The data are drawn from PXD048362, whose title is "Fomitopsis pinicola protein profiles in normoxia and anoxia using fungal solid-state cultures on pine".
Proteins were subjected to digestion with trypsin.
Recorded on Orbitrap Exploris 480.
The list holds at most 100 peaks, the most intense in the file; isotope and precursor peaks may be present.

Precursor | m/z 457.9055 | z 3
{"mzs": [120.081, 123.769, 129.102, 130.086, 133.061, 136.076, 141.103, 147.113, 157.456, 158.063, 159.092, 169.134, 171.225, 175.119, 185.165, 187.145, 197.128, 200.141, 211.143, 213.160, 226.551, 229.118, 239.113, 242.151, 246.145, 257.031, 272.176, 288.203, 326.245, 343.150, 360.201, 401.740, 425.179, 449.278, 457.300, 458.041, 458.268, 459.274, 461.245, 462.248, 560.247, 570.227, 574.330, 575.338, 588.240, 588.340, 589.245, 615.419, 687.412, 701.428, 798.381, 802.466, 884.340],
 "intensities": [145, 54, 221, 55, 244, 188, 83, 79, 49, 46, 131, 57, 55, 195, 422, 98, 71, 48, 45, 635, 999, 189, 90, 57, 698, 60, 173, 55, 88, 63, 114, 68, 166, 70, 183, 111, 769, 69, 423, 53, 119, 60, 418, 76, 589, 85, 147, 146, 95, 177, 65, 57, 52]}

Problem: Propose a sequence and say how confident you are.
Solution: HTADYPLLTGQR
Certainty: secure

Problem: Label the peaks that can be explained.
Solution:
mz,ion
175.119,y1
360.201,y3
461.245,y4
574.330,y5
687.412,y6
239.113,b2
425.179,b4
588.240,b5
343.150,b6^2
798.381,b7
570.227,b5-H2O
560.247,a5
136.076,imm. Y
462.248,y4 M+1
575.338,y5 M+1
589.245,b5 M+1

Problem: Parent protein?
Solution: V-type proton ATPase catalytic subunit A (DAEQUDRAFT_727260, A0A165Q662, Daedalea quercina), residues 227 to 238; number of other genes with the same peptide: 1.

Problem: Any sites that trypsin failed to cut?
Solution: Zero missed sites.

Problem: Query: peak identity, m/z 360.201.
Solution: m/z: 360.201 | Ion: y3 | Description: the last 3 residues (GQR), charge 1+

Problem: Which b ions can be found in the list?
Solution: b2, b4, b5, b6 and b7.